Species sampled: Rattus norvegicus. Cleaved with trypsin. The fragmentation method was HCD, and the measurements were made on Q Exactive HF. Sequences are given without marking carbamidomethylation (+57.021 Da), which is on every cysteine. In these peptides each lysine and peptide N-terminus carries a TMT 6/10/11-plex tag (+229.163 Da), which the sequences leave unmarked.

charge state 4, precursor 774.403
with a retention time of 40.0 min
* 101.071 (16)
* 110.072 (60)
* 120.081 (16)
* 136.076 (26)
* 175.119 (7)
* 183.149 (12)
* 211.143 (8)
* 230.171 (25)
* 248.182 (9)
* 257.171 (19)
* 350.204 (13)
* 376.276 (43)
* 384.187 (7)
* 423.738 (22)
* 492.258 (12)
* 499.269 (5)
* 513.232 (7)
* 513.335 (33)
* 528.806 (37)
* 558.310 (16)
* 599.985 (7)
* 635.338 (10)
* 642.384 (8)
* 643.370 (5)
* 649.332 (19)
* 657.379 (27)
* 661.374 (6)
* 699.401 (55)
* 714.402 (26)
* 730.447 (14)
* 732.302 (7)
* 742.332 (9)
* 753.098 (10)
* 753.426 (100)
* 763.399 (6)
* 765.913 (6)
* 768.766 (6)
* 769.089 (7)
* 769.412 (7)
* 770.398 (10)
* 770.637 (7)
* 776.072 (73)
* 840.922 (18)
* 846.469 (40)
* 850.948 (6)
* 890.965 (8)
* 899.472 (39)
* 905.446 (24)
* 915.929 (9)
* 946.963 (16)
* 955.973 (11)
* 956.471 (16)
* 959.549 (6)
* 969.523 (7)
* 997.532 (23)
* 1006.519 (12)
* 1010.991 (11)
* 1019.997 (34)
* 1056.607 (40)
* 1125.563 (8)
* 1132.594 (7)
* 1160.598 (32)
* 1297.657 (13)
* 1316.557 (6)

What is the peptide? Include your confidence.
EQAVGPWYHPSAQETQPLFGEHK
Confidence: 0.99
Also possible: -

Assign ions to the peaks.
imm. H: 110.07
y4: 699.40
y1: 376.28
y5: 846.47
y7: 1056.61
y14++: 899.47
y7++: 528.81
b16++: 1020.00
y2: 513.34
b8: 1160.60
b4: 657.38
imm. Y: 136.08
b5: 714.40
whole tag: 230.17
b14++: 905.45
b7: 997.53
y5++: 423.74
y2++: 257.17
b9++: 649.33
b13++: 840.92
imm. F: 120.08
b15-H2O++: 946.96
b3: 558.31
b15++ 13C: 956.47
imm. Q: 101.07
y4++: 350.20
b9: 1297.66
int(PL-CO): 183.15
b15++: 955.97
b16-H2O++: 1010.99
y3: 642.38
y14-NH3++: 890.97
int(PL): 211.14
y14+++: 599.99
int(PSAQ): 384.19
int(PSAQE): 513.23
y6: 959.55
y11-NH3++: 763.40
y13++: 850.95

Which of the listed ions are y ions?
y1, y2, y3, y4, y5, y6, y7, y13 and y14.

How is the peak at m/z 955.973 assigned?
What appears at m/z 955.973 is b15++, namely the first 15 residues (EQAVGPWYHPSAQET), charge 2+.

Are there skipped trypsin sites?
Count: 0.